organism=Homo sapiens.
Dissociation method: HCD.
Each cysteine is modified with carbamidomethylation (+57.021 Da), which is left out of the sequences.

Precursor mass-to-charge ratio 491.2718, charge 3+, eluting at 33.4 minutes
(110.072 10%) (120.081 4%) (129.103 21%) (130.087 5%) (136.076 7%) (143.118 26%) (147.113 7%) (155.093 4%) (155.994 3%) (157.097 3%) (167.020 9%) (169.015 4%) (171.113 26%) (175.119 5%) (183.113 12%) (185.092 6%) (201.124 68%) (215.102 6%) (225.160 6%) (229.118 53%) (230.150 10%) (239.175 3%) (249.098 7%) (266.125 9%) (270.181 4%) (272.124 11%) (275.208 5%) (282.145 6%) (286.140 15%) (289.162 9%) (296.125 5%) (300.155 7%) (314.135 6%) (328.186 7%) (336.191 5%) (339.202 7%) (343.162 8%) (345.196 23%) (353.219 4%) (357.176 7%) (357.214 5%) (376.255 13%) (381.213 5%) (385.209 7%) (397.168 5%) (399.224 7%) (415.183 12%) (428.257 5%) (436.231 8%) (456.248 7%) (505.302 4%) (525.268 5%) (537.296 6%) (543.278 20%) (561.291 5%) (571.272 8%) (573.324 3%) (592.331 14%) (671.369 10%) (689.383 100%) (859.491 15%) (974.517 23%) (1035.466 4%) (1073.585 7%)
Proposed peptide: VEVAVDGLPSETKK, 0.99
Formula: C64H110N16O23; Theoretical neutral mass: 1470.7930 Da; Precursor mass error: +0.4 ppm; Intensity explained: 78%; Protein: NEDD4-like E3 ubiquitin-protein ligase WWP2 (WWP2, O00308); Organism: Homo sapiens; Residues whose order the peaks leave open: V1-E2, G7-L8
Annotated peaks: 147.113: y1, 275.208: y2, 376.255: y3, 505.302: y4, 592.331: y5, 689.383: y6, 345.196: y6^2, 859.491: y8, 974.517: y9, 1073.585: y10, 537.296: y10^2, 229.118: b2, 328.186: b3, 399.224: b4, 129.103: y1-18, 130.087: y1-17, 671.369: y6-18, 336.191: y6-18^2, 381.213: b4-18, 201.124: a2, 143.118: VA-28 internal, 157.097: PS-28 internal, 171.113: VA internal, 185.092: PS internal, 215.102: VD internal, 230.150: TK internal, 270.181: VAV internal, 272.124: VDG internal, 282.145: EVA-18 internal, 286.140: AVD internal, 296.125: PSE-18 internal, 300.155: EVA internal, 314.135: PSE internal, 343.162: AVDG internal, 385.209: VAVD internal, 415.183: PSET internal, 543.278: PSETK internal